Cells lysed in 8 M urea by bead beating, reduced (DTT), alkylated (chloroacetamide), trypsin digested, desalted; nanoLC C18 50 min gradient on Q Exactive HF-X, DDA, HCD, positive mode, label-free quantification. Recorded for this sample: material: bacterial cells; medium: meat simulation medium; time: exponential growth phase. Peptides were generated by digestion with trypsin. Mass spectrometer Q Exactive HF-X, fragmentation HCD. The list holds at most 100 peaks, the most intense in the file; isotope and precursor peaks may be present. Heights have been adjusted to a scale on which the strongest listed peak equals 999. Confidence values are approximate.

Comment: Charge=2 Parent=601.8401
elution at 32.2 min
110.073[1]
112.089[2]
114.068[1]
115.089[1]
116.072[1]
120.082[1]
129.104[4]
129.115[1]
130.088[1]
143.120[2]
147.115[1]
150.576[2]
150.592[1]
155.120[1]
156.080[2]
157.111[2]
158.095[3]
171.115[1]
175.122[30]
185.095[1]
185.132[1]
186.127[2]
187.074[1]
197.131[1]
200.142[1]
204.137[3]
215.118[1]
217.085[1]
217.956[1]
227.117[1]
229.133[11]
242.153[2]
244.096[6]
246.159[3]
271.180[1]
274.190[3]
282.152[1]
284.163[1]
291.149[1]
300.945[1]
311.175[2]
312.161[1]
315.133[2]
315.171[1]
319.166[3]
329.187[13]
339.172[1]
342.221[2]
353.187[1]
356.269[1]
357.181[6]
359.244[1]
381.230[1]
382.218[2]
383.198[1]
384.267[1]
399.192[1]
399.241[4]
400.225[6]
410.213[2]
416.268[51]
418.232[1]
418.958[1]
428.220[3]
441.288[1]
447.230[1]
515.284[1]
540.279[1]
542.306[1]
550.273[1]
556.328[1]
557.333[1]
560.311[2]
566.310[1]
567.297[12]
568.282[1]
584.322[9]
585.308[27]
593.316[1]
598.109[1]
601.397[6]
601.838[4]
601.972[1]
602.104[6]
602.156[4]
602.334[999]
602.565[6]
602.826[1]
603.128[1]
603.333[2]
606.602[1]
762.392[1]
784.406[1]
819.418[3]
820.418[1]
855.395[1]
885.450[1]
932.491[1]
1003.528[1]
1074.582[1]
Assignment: KAALGPAFNEGK
Reliability: 90%
Theoretical neutral mass: 1201.6455 Da
Precursor mass error: +16.7 ppm
Bonds covered: 8 of 11
From protein: Glutathione biosynthesis bifunctional protein GshAB (gshAB, A0AAW8R9R6)
Position in protein: 10-21
Protein's organism: Carnobacterium divergens
Residues the ladder does not order: P6-F8, N9-E10
Annotation:
147.12: y1
204.14: y2
447.23: y4
762.39: y7
819.42: y8
410.21: y8++
932.49: y9
1003.53: y10
1074.58: y11
200.14: b2
271.18: b3
384.27: b4
441.29: b5
129.10: y1-H2O
130.09: y1-NH3
186.13: y2-H2O
315.17: y3-H2O
356.27: a4
593.32: p-NH3++
601.84: p++
120.08: immonium F
820.42: y8 M+1